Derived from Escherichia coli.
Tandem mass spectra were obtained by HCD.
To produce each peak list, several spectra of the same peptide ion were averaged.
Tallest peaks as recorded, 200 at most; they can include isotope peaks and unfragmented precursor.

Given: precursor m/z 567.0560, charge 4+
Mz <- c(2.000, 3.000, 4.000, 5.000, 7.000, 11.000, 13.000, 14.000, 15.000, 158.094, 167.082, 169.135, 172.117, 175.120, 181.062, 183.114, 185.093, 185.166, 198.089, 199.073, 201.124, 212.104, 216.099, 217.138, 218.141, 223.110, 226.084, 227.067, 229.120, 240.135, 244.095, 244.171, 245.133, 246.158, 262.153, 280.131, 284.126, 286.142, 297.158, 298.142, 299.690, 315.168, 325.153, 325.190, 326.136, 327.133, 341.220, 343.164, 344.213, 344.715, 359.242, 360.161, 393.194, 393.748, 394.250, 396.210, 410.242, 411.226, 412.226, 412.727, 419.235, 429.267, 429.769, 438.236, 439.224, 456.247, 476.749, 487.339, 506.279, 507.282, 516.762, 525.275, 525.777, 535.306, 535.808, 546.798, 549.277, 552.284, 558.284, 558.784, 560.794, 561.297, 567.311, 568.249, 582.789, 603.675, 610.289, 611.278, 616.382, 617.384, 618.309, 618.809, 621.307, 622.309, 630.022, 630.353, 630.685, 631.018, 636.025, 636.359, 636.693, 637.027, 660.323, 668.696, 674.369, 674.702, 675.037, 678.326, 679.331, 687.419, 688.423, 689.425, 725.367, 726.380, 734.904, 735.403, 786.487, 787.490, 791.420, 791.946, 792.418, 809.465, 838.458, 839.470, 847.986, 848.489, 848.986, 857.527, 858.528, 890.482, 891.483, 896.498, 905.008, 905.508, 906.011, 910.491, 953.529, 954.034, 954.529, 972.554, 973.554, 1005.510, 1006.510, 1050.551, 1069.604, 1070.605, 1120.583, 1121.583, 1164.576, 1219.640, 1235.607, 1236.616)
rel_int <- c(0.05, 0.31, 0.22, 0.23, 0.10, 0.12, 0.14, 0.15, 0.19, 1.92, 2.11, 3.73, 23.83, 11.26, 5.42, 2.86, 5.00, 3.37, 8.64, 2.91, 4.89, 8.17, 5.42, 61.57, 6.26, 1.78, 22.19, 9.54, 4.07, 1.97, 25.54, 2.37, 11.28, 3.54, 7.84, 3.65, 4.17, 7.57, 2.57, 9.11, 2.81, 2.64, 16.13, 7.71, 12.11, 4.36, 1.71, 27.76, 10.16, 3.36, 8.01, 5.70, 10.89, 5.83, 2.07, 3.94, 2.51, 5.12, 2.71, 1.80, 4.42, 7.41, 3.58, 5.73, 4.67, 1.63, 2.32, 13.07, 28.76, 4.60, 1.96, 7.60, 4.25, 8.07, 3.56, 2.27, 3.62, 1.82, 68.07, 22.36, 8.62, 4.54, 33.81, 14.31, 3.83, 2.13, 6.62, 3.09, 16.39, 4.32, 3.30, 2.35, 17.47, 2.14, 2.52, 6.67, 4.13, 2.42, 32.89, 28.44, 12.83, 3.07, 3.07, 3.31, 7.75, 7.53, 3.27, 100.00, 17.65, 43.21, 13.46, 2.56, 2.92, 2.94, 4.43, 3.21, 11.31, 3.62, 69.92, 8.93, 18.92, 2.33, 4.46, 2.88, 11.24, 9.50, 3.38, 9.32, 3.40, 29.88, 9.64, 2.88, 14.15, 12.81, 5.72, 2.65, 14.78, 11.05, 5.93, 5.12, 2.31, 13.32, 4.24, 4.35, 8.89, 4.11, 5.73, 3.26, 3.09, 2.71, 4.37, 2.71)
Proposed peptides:
1. MLDPNLLRNEPDAVAEKLAR - 99%
Modified residues: none | Backbone bonds with an ion: 16 of 19 | Protein match: Serine--tRNA ligase (serS, P0A8L1) | Residues: 1-20 | Stretches of unproven order: M1-L2, N9-E10
Peak labels: 158.094 (y1-17), 175.120 (y1), 201.124 (internal LD-28), 212.104 (internal PN), 216.099 (internal NE-28), 217.138 (a2), 218.141 (a2 isotope), 226.084 (internal NE-18), 229.120 (internal LD), 244.095 (internal NE), 244.171 (y4(2+)), 245.133 (b2), 246.158 (y2), 284.126 (internal PDA), 286.142 (internal DAV), 299.690 (y5-18(2+)), 325.190 (internal PNL), 327.133 (internal DPN), 341.220 (internal NLL), 344.213 (y6(2+)), 344.715 (y6(2+) isotope), 359.242 (y3), 360.161 (b3), 393.748 (y7(2+)), 394.250 (y7(2+) isotope), 429.267 (y8(2+)), 429.769 (y8(2+) isotope), 438.236 (y12(3+)), 487.339 (y4), 535.306 (y10(2+)), 535.808 (y10(2+) isotope), 603.675 (y16(3+)), 616.382 (y5), 617.384 (y5 isotope), 636.025 (y17(3+)), 636.359 (y17(3+) isotope), 636.693 (y17(3+) 2nd isotope), 637.027 (y17(3+) 3rd isotope), 674.369 (y18(3+)), 674.702 (y18(3+) isotope), 675.037 (y18(3+) 2nd isotope), 687.419 (y6), 688.423 (y6 isotope), 689.425 (y6 2nd isotope), 734.904 (y13(2+)), 735.403 (y13(2+) isotope), 786.487 (y7), 787.490 (y7 isotope), 847.986 (y15(2+)), 848.489 (y15(2+) isotope), 848.986 (y15(2+) 2nd isotope), 857.527 (y8), 858.528 (y8 isotope), 896.498 (y16-17(2+)), 905.008 (y16(2+)), 905.508 (y16(2+) isotope), 906.011 (y16(2+) 2nd isotope), 953.529 (b8), 954.529 (b8 isotope), 972.554 (y9), 973.554 (y9 isotope), 1050.551 (b9-17), 1069.604 (y10), 1070.605 (y10 isotope)